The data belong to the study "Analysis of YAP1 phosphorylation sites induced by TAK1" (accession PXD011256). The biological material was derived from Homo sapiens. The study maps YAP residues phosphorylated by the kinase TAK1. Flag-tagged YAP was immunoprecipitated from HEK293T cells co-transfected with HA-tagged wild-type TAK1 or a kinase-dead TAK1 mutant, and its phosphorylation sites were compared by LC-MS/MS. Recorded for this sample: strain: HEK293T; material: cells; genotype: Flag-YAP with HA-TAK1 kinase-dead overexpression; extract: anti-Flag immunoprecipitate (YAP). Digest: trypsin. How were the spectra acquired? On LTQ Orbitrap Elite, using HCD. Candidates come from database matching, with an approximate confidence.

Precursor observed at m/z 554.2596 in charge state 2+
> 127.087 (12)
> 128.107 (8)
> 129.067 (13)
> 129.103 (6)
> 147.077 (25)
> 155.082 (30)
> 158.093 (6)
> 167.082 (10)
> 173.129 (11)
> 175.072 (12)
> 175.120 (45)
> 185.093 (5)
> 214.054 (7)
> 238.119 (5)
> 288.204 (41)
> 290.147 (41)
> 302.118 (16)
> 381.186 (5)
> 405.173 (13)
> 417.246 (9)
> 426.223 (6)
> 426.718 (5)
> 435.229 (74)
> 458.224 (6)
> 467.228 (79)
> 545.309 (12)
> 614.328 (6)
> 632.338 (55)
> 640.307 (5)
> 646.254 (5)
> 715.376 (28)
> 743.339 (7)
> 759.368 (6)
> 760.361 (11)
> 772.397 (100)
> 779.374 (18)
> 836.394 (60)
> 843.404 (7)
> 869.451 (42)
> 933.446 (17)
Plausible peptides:
1. SSPGM[Oxidation]SQELR: secure
Formula: C43H74N14O18S; Theoretical neutral mass: 1106.5026 Da; Mass error: +1.8 ppm; Source protein: Transcriptional coactivator YAP1 (YAP1, P46937); Observed mass: 1106.505 Da; Cleavage: one end was not made by the enzyme
Annotated peaks:
- 175.120: y1+ +R
- 288.204: y2+ +L
- 417.246: y3+ +E
- 545.309: y4+ +Q
- 632.338: y5+ +S
- 779.374: y6+ +M[Oxidation]
- 836.394: y7+ +G
- 933.446: y8+ +P
- 467.228: y8++
- 175.072: b2+ +SS
- 158.093: y1-NH3+
- 614.328: y5-H2O+
- 715.376: y6-CH4SO+
- 381.186: y6-H2O++
- 772.397: y7-CH4SO+
- 869.451: y8-CH4SO+
- 435.229: y8-CH4SO++
- 458.224: y8-H2O++
- 147.077: a2+
- 127.087: int(PG-CO)
- 155.082: int(PG)
- 167.082: int(SP-H2O)
- 185.093: int(SP)
- 302.118: int(PGM[Oxidation])
- 646.254: int(PGM[Oxidation]SQE)